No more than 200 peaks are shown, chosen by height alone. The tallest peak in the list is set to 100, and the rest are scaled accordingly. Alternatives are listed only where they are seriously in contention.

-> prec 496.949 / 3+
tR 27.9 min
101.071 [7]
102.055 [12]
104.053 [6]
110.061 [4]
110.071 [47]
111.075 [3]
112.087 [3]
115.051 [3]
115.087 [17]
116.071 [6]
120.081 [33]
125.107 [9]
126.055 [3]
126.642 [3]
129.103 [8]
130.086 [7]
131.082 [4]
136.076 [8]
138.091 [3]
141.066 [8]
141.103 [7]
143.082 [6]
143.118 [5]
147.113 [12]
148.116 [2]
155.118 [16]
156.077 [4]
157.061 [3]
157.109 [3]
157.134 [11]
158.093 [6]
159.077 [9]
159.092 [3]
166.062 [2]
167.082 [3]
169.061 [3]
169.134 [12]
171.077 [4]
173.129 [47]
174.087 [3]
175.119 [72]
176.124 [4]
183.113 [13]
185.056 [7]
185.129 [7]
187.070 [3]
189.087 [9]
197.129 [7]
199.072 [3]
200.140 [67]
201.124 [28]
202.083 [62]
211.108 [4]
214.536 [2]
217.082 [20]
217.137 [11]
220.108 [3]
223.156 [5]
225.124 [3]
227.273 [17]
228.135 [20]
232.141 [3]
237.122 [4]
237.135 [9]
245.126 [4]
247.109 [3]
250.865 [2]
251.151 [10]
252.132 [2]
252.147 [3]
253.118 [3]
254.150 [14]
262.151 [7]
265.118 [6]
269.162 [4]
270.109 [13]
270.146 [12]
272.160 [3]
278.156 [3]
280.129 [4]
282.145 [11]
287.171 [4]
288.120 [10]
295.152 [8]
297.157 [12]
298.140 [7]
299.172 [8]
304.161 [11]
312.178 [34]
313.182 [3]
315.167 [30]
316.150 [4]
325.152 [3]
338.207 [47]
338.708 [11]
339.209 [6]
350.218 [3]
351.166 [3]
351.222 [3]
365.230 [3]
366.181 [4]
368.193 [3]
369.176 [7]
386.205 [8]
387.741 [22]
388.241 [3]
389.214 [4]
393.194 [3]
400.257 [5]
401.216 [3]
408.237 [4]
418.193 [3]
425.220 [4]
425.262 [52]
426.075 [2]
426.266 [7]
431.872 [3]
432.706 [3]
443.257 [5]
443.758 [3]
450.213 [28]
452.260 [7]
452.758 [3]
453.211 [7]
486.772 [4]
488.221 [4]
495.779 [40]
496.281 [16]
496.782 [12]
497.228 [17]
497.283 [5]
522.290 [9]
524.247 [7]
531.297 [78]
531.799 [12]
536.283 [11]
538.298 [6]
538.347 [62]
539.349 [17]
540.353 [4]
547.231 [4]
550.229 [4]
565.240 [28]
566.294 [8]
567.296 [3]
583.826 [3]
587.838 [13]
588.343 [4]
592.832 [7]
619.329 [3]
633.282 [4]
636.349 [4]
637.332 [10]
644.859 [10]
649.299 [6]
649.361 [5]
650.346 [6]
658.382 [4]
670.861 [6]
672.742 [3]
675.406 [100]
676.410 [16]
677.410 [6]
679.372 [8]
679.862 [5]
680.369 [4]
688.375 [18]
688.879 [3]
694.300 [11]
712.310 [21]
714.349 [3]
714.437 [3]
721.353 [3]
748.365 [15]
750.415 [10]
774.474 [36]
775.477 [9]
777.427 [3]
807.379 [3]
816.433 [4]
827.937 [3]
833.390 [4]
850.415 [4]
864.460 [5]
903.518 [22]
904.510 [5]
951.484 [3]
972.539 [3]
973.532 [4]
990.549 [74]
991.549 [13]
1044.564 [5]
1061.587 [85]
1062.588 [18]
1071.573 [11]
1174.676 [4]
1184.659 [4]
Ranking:
* LSNIASEVHLIHR - secure, 99%
Modified residues: none; Molecular formula: C65H109N21O19; Calculated monoisotopic mass: 1487.8209 Da; Intensity explained: 66%; Cleavages seen: 12 of 12; Precursor neutral mass: 1487.825 Da; Termini: one end was not made by the enzyme
Assignments: 175.119 = y1, 312.178 = y2, 425.262 = y3, 538.347 = y4, 675.406 = y5, 338.207 = y5++, 774.474 = y6, 387.741 = y6++, 903.518 = y7, 452.260 = y7++, 990.549 = y8, 1061.587 = y9, 531.297 = y9++, 1174.676 = y10, 587.838 = y10++, 644.859 = y11++, 688.375 = y12++, 201.124 = b2, 315.167 = b3, 951.484 = b9, 157.109 = y1-H2O, 158.093 = y1-NH3, 295.152 = y2-NH3, 408.237 = y3-NH3, 658.382 = y5-NH3, 443.257 = y7-H2O++, 972.539 = y8-H2O, 486.772 = y8-H2O++, 1044.564 = y9-NH3, 522.290 = y9-H2O++, 636.349 = y11-NH3++, 679.372 = y12-H2O++, 679.862 = y12-NH3++, 183.113 = b2-H2O, 297.157 = b3-H2O, 298.140 = b3-NH3, 173.129 = a2, 287.171 = a3, 131.082 = internal AS-CO, 141.066 = internal AS-H2O, 157.134 = internal IA-CO, 159.077 = internal AS, 174.087 = internal SN-CO, 185.129 = internal IA, 189.087 = internal SE-CO, 199.072 = internal SE-H2O, 200.140 = internal NI-CO, 202.083 = internal SN, 217.082 = internal SE, 223.156 = internal HL-CO, 228.135 = internal NI, 237.135 = internal VH, 251.151 = internal HL, 254.150 = internal IAS-H2O, 270.109 = internal ASE-H2O, 272.160 = internal IAS, 288.120 = internal ASE, 299.172 = internal NIA, 316.150 = internal SEV, 350.218 = internal VHL, 386.205 = internal SNIA, 453.211 = internal SEVH, 102.055 = imm. E, 110.071 = imm. H, 112.087 = imm. R-NH3, 111.075 = imm. H isotope, 176.124 = y1 isotope, 313.182 = y2 isotope, 338.708 = y5++ isotope, 339.209 = y5++ 2nd isotope, 388.241 = y6++ isotope, 426.266 = y3 isotope, 443.758 = y7-H2O++ isotope, 452.758 = y7++ isotope, 531.799 = y9++ isotope, 539.349 = y4 isotope, 540.353 = y4 2nd isotope, 588.343 = y10++ isotope, 676.410 = y5 isotope, 677.410 = y5 2nd isotope, 680.369 = y12-NH3++ isotope, 688.879 = y12++ isotope, 775.477 = y6 isotope, 991.549 = y8 isotope, 1062.588 = y9 isotope

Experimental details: The peptides come from proteins digested with trypsin. Peptides were fragmented with HCD.